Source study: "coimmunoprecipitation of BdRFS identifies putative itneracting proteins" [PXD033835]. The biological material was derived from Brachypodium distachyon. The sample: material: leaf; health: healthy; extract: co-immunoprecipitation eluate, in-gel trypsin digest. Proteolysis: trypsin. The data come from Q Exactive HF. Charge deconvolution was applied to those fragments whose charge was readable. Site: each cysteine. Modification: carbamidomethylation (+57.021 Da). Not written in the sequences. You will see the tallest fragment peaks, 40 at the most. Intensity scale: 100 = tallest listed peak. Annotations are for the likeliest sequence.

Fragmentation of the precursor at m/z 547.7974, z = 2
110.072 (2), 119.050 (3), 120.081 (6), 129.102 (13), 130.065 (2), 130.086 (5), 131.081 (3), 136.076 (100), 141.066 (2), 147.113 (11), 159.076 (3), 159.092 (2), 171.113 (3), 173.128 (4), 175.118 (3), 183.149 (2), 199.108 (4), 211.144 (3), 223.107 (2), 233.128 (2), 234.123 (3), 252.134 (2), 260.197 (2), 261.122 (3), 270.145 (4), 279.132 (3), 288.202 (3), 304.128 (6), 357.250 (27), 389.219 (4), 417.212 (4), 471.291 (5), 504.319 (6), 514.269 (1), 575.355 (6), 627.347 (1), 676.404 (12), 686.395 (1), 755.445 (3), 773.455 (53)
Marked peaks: 147.113 y1 +K, 260.197 y2 +L, 357.250 y3 +P, 504.319 y4 +F, 575.355 y5 +A, 676.404 y6 +T, 773.455 y7 +P, 159.076 b2 +AS, 129.102 y1-H2O, 130.086 y1-NH3, 755.445 y7-H2O, 141.066 b2-H2O, 304.128 b3-H2O, 131.081 a2, 171.113 internal PT-CO, 183.149 internal PL-CO, 199.108 internal PT, 211.144 internal PL, 233.128 internal YP-CO, 252.134 internal PTA-H2O, 261.122 internal YP, 270.145 internal PTA, 417.212 internal PTAF, 514.269 internal PTAFP, 627.347 internal PTAFPL, 120.081 imm(F), 136.076 imm(Y)
Assignment: ASYPTAFPLK
Posterior probability: 0.99
PTMs: none; Calculated mass: 1093.5808 Da; Intensity explained: 89%; Bonds covered: 8 of 9; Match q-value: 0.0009; Protein: Glyoxylate/succinic semialdehyde reductase 2, chloroplastic (LOC100843460, I1HNS6); Taxon: Brachypodium distachyon; Observed mass: 1093.580 Da; Residues whose order the peaks leave open: A1-S2